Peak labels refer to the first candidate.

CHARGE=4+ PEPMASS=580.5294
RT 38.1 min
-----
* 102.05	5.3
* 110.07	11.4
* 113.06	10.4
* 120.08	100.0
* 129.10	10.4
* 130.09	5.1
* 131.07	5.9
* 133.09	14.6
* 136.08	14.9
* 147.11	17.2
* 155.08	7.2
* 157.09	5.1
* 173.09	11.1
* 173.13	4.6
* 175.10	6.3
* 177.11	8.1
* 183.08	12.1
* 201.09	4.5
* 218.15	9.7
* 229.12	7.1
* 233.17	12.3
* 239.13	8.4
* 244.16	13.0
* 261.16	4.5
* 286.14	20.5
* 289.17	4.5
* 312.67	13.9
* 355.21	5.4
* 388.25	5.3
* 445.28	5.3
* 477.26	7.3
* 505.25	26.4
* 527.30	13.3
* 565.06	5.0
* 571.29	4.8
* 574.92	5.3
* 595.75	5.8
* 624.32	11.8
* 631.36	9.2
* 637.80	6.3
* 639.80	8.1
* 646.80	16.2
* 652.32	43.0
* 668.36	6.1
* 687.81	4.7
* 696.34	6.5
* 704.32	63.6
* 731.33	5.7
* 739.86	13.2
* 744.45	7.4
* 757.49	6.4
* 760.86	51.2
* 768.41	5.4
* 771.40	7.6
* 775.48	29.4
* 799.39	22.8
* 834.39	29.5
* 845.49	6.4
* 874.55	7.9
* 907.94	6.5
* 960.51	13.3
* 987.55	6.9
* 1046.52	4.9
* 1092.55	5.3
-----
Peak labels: 147.11: y1, 218.15: y2, 355.21: y3, 571.29: y5, 646.80: y10^2, 704.32: y11^2, 760.86: y12^2, 834.39: y13^2, 907.94: y14^2, 505.25: b4, 652.32: b5, 799.39: b6, 129.10: y1-H2O, 130.09: y1-NH3, 637.80: y10-H2O^2, 477.26: a4, 624.32: a5, 771.40: a6, 229.12: int LD, 233.17: int FL-CO, 261.16: int FL, 102.05: imm E, 110.07: imm H, 120.08: imm F, 136.08: imm Y
Plausible peptides:
1. QRGYFFLDERLYC(cam)ESHAK [0.99]
Modifications: carbamidomethylation on C13
Formula: C104H151N29O30S
Calculated monoisotopic mass: 2318.0902 Da
Precursor error: -0.8 ppm
Share of listed intensity explained: 60%
Bond coverage: 9 of 17
Source protein: PDZ and LIM domain protein 4 (PDLIM4, P50479)
Protein positions: 290-307
Protein's organism: Homo sapiens
Measured neutral mass: 2318.088 Da
Order not shown by the fragments: Q1-Y4, E9-C13, E14-S15

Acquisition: Source species: Homo sapiens. The protein sample was treated with trypsin for digestion. The method of fragmentation was HCD.